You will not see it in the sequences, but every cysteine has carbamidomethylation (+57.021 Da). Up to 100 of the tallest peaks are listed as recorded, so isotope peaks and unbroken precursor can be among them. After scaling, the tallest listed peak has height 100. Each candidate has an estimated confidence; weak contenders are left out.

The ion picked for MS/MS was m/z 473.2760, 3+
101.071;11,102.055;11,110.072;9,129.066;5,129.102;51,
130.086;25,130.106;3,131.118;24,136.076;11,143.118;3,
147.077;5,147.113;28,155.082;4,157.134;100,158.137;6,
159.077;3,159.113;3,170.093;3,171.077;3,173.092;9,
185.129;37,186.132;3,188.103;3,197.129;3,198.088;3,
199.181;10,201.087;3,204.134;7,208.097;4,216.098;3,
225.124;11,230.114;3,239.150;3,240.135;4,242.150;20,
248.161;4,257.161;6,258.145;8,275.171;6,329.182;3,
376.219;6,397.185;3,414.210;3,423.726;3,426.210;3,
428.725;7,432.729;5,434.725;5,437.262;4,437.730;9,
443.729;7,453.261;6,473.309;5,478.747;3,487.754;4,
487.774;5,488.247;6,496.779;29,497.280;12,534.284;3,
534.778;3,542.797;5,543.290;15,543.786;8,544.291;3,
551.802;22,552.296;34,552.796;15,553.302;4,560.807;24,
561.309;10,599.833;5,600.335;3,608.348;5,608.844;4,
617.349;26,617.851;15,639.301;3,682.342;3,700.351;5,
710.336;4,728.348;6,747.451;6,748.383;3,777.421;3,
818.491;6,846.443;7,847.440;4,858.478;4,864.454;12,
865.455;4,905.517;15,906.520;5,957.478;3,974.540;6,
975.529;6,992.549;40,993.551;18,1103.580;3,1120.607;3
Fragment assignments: 147.113 = y1 | 275.171 = y2 | 376.219 = y3 | 747.451 = y6 | 818.491 = y7 | 905.517 = y8 | 453.261 = y8²⁺ | 992.549 = y9 | 496.779 = y9²⁺ | 1120.607 = y10 | 560.807 = y10²⁺ | 617.349 = y11²⁺ | 185.129 = b2 | 129.102 = y1-H2O | 130.086 = y1-NH3 | 257.161 = y2-H2O | 258.145 = y2-NH3 | 974.540 = y9-H2O | 975.529 = y9-NH3 | 487.774 = y9-H2O²⁺ | 1103.580 = y10-NH3 | 551.802 = y10-H2O²⁺ | 552.296 = y10-NH3²⁺ | 608.348 = y11-H2O²⁺ | 157.134 = a2 | 159.077 = internal SA | 188.103 = internal QS-CO | 198.088 = internal QS-H2O | 216.098 = internal QS | 230.114 = internal TQ | 242.150 = internal LQ | 329.182 = internal LQS | 101.071 = imm Q | 130.106 = y1-H2O M+1 | 158.137 = a2 M+1 | 186.132 = b2 M+1 | 497.280 = y9²⁺ M+1 | 552.796 = y10-NH3²⁺ M+1 | 553.302 = y10-NH3²⁺ M+2 | 561.309 = y10²⁺ M+1 | 608.844 = y11-H2O²⁺ M+1 | 617.851 = y11²⁺ M+1 | 906.520 = y8 M+1 | 993.551 = y9 M+1
ID: ALLQSSASRKTQK (0.99)
Mods: none | Chemical formula: C59H108N20O20 | Precursor mass error: +0.9 ppm | Bond coverage: 9 of 12 | Protein match: Proliferation-associated protein 2G4 (Pa2g4, P50580) | Position in protein: 356-368

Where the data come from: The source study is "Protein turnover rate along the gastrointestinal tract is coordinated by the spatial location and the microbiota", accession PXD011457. The sample material stems from Mus musculus. Recorded for this sample: fraction: SAX fraction pH 11. For digestion, trypsin was used. Fragmentation was done with HCD.